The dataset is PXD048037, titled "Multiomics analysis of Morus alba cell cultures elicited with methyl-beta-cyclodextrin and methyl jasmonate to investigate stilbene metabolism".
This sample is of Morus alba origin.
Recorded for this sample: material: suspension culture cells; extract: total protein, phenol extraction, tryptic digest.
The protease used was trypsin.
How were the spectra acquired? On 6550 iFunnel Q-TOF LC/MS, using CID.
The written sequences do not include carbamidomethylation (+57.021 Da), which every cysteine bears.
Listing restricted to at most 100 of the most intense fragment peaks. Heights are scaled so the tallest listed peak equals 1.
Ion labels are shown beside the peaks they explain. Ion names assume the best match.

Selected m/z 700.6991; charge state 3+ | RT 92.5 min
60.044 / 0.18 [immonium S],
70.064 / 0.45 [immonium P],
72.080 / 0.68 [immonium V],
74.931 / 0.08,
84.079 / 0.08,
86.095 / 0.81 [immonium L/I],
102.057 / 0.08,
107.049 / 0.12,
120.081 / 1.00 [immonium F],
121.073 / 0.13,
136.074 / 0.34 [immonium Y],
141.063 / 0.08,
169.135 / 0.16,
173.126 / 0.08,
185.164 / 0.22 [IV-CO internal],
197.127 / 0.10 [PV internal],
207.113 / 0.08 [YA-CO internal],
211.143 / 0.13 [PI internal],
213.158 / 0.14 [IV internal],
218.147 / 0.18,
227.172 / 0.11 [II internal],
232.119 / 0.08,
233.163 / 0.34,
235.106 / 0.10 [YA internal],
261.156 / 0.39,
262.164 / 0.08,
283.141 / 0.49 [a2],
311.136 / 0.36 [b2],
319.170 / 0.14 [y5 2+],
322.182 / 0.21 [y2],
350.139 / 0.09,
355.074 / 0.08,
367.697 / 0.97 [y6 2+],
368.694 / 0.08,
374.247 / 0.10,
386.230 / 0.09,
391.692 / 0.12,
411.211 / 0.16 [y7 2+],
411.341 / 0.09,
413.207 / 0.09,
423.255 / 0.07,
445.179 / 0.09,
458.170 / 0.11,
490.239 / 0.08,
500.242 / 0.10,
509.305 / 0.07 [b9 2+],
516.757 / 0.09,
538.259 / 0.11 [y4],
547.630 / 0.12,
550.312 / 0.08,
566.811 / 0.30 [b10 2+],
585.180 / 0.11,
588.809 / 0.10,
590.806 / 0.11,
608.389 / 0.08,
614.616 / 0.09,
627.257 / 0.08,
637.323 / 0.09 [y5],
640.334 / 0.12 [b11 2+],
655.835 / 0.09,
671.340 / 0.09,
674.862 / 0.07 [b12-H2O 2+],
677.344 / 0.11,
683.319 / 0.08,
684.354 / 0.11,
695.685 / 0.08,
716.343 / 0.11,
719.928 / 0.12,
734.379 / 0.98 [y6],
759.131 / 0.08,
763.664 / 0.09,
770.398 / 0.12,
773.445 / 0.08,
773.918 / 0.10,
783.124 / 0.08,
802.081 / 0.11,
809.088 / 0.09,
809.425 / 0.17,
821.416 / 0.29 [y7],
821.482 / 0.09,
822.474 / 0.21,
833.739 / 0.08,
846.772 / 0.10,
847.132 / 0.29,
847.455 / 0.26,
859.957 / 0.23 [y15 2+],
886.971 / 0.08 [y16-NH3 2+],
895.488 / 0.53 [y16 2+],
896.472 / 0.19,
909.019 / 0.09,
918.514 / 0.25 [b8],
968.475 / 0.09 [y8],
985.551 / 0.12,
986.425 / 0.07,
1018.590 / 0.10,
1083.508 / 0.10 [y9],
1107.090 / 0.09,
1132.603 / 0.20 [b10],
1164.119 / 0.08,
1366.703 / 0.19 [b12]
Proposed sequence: FYAGRPIIVDFSPVTDFR
Estimated probability: 99%
Also possible: nothing close
Molecular formula: C100H146N24O26
Explained intensity: 58%
Cleavages seen: 10 of 17
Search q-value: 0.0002
Protein match: Splicing factor U2af small subunit B (L484_003564, W9R317)
Order not shown by the fragments: F1-Y2, G4-I8, T15-D16, F17-R18